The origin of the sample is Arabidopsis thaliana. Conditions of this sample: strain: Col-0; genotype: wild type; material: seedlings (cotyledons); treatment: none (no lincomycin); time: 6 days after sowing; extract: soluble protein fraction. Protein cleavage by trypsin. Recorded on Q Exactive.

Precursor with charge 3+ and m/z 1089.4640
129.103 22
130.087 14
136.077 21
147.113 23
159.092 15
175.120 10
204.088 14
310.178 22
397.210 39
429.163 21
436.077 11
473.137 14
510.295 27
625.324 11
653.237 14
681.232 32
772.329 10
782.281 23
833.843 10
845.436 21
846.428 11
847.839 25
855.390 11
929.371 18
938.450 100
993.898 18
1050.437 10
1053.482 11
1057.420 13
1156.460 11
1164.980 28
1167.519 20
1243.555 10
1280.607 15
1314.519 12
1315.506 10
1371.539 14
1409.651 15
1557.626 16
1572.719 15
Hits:
#1 C[Pyro-carbamidomethyl]VDDAHTFQQEGWHYELNDPSEDISYK	likely, 70%
#2 another sequence or form	long shot, 30%
Neutral mass: 3265.370 Da
Peaks accounted for:
129.103  y1-18
130.087  y1-17
136.077  imm. Y
147.113  y1
159.092  imm. W
310.178  y2
397.210  y3
429.163  int(DPSE)
473.137  b4
510.295  y4
625.324  y5
653.237  a6
681.232  b6
782.281  b7
847.839  b14^2
855.390  y14^2
929.371  b15^2
938.450  y8
993.898  b16^2
1050.437  b17^2
1053.482  y9
1057.420  b9
1156.460  b19-17^2
1164.980  b19^2
1167.519  y10
1280.607  y11
1314.519  b11
1371.539  b12
1409.651  y12
1557.626  b13
1572.719  y13